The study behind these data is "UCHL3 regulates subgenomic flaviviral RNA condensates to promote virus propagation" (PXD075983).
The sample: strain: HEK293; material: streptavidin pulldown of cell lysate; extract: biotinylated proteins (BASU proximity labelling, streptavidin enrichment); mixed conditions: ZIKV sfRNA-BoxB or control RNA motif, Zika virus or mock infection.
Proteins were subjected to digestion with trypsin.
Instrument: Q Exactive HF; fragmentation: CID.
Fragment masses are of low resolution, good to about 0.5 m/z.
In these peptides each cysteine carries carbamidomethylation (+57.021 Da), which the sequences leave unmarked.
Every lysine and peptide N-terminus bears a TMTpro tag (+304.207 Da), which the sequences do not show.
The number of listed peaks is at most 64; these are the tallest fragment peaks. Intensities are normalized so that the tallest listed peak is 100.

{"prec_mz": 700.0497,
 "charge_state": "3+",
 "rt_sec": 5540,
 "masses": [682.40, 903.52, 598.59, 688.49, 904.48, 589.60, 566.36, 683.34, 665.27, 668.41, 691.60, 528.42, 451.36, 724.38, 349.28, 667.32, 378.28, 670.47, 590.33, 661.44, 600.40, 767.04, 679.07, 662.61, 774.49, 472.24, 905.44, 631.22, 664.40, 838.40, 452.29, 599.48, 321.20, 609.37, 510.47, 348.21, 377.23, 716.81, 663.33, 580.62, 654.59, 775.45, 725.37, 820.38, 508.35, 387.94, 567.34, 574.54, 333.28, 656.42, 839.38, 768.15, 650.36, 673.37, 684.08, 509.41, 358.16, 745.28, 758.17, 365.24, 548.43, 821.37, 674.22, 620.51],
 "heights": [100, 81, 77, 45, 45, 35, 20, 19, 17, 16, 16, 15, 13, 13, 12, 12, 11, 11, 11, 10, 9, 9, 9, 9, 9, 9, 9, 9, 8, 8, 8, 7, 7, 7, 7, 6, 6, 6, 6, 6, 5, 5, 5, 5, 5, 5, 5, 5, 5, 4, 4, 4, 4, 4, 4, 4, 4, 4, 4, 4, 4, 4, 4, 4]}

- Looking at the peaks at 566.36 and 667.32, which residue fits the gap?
  A difference of 100.96 is observed; it matches threonine (T), residue mass 101.05.

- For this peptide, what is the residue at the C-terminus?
  That is lysine (K).

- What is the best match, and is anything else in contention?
  EQVLEPM(ox)LNGTDK, 0.99

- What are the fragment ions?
  y1: 451.36
y2-H2O: 548.43
y2: 566.36
y2 iso1: 567.34
y8++: 598.59
y3-NH3: 650.36
b3: 661.44
y3: 667.32
b9-H2O++: 679.07
y4: 724.38
y4 iso1: 725.37
b11++: 767.04
b4: 774.49
b4 iso1: 775.45
y5: 838.40
y5 iso1: 839.38
b5: 903.52
b5 iso1: 904.48

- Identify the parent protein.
  DNA topoisomerase 2-beta (TOP2B, Q02880), residues 958 to 970.

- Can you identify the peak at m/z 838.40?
  The m/z 838.40 peak is y5, meaning the last 5 residues (NGTDK), charge 1+.